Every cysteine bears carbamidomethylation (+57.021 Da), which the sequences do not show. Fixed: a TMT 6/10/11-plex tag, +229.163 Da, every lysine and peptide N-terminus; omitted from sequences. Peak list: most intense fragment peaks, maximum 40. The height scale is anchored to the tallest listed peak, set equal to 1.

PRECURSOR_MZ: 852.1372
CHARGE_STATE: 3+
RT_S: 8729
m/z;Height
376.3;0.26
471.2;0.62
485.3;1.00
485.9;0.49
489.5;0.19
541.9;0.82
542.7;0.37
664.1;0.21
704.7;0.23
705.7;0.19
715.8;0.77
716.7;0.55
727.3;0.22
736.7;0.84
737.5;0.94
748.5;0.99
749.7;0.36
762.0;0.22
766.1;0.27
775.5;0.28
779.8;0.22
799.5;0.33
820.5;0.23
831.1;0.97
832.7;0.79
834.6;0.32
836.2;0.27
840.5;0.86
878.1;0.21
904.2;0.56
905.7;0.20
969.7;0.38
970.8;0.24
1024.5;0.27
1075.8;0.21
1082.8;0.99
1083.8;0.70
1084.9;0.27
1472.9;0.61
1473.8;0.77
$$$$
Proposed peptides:
#1 SVIFVGHIPFGFFEPQM[Oxidation]K | 0.90
Modifications: oxidation on M17; Formula: C118[13C]8H186N24[15N]2O28S; Error: +1.5 ppm; Bond coverage: 8 of 17; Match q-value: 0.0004; Measured neutral mass: 2553.390 Da; Order taken from the database: S1-V5, P9-F10, G11-F12, F13-E14, P15-M17
Peak labels:
376.3	y1
485.3	b7(2+)
541.9	b8(2+)
664.1	b10(2+)
736.7	y10(2+)
748.5	y4
766.1	b12(2+)
775.5	b5
832.7	b6
904.2	b14(2+)
969.7	b7
970.8	b7 isotope
1024.5	y6
1082.8	b8
1083.8	b8 isotope
1472.9	y10

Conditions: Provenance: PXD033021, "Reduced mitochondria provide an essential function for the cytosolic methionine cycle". The sample under study is from Paratrimastix pyriformis. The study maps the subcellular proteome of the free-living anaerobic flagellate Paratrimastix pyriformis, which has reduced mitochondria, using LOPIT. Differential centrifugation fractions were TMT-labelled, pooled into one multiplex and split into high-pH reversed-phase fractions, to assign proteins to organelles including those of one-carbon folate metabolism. Sample conditions: material: cells; tmt channels: differential centrifugation subcellular fractions (LOPIT). Peptides were produced with trypsin as the protease. Instrument: Orbitrap Fusion; fragmentation: CID. Fragments were measured at unit resolution, so match them within 0.5 m/z.